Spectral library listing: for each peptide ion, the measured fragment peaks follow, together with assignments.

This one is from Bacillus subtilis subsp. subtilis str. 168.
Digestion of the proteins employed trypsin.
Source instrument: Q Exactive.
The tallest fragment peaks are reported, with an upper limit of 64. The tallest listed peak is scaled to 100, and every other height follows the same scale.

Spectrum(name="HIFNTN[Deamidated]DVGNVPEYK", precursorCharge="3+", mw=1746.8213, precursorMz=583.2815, peakList={101.072: 2.7, 110.072: (13.0, "Imm-H"), 120.081: (5.2, "Imm-F"), 129.103: (100.0, "y_1-H2O"), 136.076: (6.9, "Imm-Y"), 142.123: 3.0, 144.121: 4.2, 157.097: 5.3, 157.134: 4.5, 169.133: 2.9, 172.072: 5.9, 175.119: 3.2, 183.149: 4.1, 186.088: 4.0, 187.108: 4.2, 187.145: 7.6, 192.069: 2.7, 197.129: 7.4, 199.108: 2.6, 201.124: 2.4, 203.102: 5.9, 210.409: 5.6, 215.140: 6.4, 217.082: 2.6, 222.124: 2.6, 223.156: (15.3, "a_2"), 224.041: 5.9, 226.118: 2.8, 227.103: 8.8, 231.061: 2.4, 231.098: 4.8, 239.176: 2.4, 240.135: 21.1, 246.182: 3.0, 251.151: (17.7, "b_2"), 271.141: (4.7, "int. VGN"), 292.166: (2.4, "y_2-H2O"), 310.177: (16.3, "y_2"), 326.171: (11.2, "int. VPE"), 331.140: 3.4, 380.207: (6.9, "b_3-H2O"), 390.165: (5.3, "int. PEY"), 398.219: (6.9, "b_3"), 413.179: (3.5, "b_7-H2O 2+"), 450.247: 2.8, 512.265: (7.9, "b_4"), 536.273: (38.9, "y_4"), 575.305: 2.9, 576.305: 3.0, 613.306: (2.8, "b_5"), 635.337: (4.4, "y_5"), 688.388: 3.9, 689.387: 7.0, 779.890: 3.1, 789.391: 5.1, 806.404: (18.8, "y_7"), 825.355: (3.3, "b_7-H2O"), 843.366: (17.0, "b_7"), 893.477: 3.7, 905.472: (2.7, "y_8"), 1047.518: 4.3, 1064.537: 7.3, 1113.494: (2.8, "b_10"), 1164.621: 11.4})
How sure: 95%

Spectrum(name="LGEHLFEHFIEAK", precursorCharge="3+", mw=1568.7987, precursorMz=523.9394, peakList={102.056: (15.1, "Imm-E"), 110.072: (100.0, "Imm-H"), 120.081: (72.9, "Imm-F"), 129.103: (61.9, "y_1-H2O"), 130.086: (44.5, "y_1-NH3"), 143.117: (11.8, "a_2"), 147.113: (46.5, "y_1"), 163.557: 5.6, 171.112: (19.3, "b_2"), 218.150: (51.3, "y_2"), 232.683: 5.9, 251.150: (6.8, "int. HL"), 279.338: 5.9, 324.132: (7.4, "int. GEH"), 329.179: (7.6, "y_3-H2O"), 332.571: 8.6, 355.075: 6.5, 437.220: (10.2, "b_4"), 513.904: 6.3, 548.302: 9.7, 589.745: 5.9, 607.341: (13.3, "y_5"), 963.483: (6.9, "b_8"), 983.715: 7.1, 1020.512: (10.4, "y_8"), 1144.729: 6.5})
How sure: 99%